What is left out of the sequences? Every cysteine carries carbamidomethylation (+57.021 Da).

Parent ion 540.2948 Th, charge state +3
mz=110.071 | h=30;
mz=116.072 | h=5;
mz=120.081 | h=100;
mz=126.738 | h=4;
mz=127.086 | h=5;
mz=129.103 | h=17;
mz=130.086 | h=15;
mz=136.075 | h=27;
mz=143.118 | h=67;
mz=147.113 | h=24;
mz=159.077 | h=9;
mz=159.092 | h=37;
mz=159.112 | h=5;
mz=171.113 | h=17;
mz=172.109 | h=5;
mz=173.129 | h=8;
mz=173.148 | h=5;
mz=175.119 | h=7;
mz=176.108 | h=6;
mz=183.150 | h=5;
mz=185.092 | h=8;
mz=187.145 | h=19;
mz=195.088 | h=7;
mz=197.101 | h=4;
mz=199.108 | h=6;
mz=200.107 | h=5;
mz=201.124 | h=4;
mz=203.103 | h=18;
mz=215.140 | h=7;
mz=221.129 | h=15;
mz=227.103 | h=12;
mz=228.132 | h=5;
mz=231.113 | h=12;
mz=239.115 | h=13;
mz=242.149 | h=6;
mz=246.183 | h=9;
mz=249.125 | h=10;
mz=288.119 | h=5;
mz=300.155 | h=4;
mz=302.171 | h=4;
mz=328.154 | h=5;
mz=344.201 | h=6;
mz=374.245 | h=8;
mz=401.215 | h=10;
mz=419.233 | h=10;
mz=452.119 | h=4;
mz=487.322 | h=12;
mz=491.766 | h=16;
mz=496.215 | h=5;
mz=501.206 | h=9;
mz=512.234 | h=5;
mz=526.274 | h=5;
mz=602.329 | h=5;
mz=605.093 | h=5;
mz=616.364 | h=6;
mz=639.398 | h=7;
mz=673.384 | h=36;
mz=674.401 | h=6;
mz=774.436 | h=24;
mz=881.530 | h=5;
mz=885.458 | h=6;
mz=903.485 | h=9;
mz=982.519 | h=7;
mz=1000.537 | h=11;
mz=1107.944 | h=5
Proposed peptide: GLFTISPETGEIQVK
How sure: firm
Modifications: none | Elemental formula: C73H119N17O24 | Precursor error: +0.7 ppm | Backbone bonds with an ion: 11 of 14 | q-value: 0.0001 | Protein: Protocadherin-1 (PCDH1, Q08174) | Observed mass: 1617.863 Da | Order taken from the database: G1-L2, F3-T4, I5-S6
Peak annotations:
immonium F	120.08
a2	143.12
y6	673.38
y7	774.44
y1	147.11
int. TI-CO	187.15
y1-H2O	129.10
b2	171.11
y9-H2O^2	491.77
y1-NH3	130.09
int. FT-CO	221.13
int. FT-H2O	231.11
int. PE	227.10
y4	487.32
y9	1000.54
int. FT	249.13
b4	419.23
b4-H2O	401.22
y2	246.18
int. TG	159.08
y8	903.49
int. SP	185.09
int. IS-CO	173.13
y3	374.25
int. TI	215.14
y9-H2O	982.52
y8-H2O	885.46
int. IQ	242.15
y5	616.36
int. PE-CO	199.11
int. QV	228.13
int. ETG	288.12
int. GEI	300.16
int. IS	201.12
int. TIS	302.17

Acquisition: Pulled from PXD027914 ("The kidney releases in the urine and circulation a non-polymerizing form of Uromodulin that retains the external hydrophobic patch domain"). Sample organism: Homo sapiens. The sample: material: urine; method: Orbitrap Exploris 480, FAIMS 3 compensation voltages, 180 min gradient. Protein digestion was performed with trypsin. Fragmentation by HCD.